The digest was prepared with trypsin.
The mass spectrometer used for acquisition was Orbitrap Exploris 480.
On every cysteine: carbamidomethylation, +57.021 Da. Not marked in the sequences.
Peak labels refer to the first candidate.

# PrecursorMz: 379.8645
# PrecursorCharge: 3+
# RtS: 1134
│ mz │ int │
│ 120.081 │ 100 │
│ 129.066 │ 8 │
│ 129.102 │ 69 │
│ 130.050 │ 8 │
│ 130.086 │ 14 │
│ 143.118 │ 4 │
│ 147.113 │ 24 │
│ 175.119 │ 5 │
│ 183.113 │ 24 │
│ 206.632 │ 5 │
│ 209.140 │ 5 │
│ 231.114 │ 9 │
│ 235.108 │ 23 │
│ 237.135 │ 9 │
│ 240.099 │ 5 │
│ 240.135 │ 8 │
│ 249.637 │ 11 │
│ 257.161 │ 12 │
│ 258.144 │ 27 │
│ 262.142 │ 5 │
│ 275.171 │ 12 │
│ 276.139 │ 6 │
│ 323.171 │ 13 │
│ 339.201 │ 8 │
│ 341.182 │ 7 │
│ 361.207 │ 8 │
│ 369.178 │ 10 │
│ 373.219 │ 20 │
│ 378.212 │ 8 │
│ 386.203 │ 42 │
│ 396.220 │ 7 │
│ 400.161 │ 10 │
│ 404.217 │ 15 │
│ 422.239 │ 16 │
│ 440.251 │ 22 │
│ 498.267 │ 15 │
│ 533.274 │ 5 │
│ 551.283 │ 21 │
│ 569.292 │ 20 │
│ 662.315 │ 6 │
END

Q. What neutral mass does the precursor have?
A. A neutral mass of 1136.572 Da follows from (m/z − 1.00728) × 3.

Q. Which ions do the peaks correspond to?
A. 147.113 -> y1 +K | 275.171 -> y2 +Q | 404.217 -> y3 +E | 551.283 -> y4 +F | 129.102 -> y1-H2O | 130.086 -> y1-NH3 | 257.161 -> y2-H2O | 258.144 -> y2-NH3 | 386.203 -> y3-H2O | 533.274 -> y4-H2O | 662.315 -> y5-H2O | 339.201 -> b3-H2O | 440.251 -> b4-H2O | 569.292 -> b5-H2O | 120.081 -> immonium F

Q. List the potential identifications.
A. EVKTEFEQK, 99%